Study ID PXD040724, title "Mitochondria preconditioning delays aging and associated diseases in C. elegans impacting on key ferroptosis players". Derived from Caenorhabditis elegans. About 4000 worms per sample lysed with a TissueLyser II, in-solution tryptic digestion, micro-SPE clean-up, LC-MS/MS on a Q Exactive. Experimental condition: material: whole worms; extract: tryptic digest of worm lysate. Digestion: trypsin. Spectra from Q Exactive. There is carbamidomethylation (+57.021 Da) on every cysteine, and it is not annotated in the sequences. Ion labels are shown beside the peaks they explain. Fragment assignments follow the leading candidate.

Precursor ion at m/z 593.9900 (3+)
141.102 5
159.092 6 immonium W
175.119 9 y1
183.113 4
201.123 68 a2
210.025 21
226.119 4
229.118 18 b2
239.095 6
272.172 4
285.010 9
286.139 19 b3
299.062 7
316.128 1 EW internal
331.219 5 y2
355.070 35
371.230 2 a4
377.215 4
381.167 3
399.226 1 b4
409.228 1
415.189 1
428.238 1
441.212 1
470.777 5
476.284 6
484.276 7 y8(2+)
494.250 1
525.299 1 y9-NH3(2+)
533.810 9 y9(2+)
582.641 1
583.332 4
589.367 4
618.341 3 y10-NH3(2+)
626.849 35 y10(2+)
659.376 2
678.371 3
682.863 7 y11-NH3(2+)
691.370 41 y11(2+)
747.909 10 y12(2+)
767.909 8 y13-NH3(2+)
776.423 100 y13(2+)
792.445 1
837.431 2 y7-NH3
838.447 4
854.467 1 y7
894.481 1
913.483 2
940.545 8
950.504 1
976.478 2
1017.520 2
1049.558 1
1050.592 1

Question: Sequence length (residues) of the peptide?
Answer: A total of 15 residues.

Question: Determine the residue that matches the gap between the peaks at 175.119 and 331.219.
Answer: The separation is 156.100, consistent with arginine (R) at residue mass 156.101.

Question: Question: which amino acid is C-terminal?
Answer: Arginine, R.

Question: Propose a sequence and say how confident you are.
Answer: DLGLEWVILGHSERR (near certain)

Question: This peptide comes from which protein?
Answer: Triosephosphate isomerase (tpi-1, Q10657), residues 84 to 98.